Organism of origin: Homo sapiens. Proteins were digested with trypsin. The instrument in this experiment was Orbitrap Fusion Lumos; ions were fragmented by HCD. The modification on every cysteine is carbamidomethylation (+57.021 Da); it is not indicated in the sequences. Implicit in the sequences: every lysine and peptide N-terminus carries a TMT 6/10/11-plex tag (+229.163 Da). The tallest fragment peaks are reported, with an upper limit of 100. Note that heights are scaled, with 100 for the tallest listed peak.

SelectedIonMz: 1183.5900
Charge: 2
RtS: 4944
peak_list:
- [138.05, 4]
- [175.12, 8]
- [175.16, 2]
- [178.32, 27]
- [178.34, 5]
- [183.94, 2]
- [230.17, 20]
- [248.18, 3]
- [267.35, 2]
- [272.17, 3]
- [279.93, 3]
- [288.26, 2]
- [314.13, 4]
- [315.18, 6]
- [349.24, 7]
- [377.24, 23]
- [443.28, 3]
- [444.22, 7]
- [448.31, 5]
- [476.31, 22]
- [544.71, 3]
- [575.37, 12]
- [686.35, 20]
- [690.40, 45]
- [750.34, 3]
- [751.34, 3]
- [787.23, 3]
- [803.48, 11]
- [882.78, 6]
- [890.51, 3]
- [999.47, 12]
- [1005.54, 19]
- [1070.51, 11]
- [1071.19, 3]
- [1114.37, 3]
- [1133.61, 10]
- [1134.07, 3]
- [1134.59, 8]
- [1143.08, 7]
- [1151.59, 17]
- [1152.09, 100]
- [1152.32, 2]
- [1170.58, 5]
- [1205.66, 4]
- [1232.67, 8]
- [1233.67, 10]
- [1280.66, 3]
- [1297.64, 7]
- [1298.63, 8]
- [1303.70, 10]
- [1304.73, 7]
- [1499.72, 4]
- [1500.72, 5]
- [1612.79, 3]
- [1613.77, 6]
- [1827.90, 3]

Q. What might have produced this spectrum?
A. FVVDLSDQVAPTDIEEGM[+15.9949]R 0.99

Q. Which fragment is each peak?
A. y1 175.12 | cleaved tag 230.17 | int(PTD) 314.13 | y3-CH4SO 315.18 | a1 349.24 | b1 377.24 | y4-CH4SO 444.22 | a2 448.31 | b2 476.31 | b3 575.37 | y6-CH4SO 686.35 | b4 690.40 | y6 750.34 | b5 803.48 | b6 890.51 | y9-CH4SO 999.47 | b7 1005.54 | y10-CH4SO 1070.51 | b8 1133.61 | precursor-CH4SO++ 1151.59 | b9 1232.67 | b9 iso1 1233.67 | y12-CH4SO 1297.64 | y12-CH4SO iso1 1298.63 | b10 1303.70

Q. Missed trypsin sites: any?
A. Count: 0.